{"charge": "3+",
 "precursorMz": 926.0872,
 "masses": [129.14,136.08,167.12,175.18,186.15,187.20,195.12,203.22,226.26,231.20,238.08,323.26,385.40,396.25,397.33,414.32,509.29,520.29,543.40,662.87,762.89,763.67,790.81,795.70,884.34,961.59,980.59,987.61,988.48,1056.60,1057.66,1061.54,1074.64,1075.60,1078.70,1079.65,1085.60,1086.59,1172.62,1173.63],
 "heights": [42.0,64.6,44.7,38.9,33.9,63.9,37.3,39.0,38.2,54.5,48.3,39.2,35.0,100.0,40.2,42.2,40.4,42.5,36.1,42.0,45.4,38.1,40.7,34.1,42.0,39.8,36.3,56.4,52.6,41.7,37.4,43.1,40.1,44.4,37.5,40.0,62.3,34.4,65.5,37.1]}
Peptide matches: no peptide assigned
Precursor neutral mass: 2775.240 Da

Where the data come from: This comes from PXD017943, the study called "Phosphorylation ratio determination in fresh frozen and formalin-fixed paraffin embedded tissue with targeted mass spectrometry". The sample analysed here came from Homo sapiens. Conditions of this sample: material: fresh frozen brain tissue; clinical group: normal brain. Spectra were acquired on Orbitrap Fusion Lumos. MS2 resolution: low (0.5 m/z tolerance).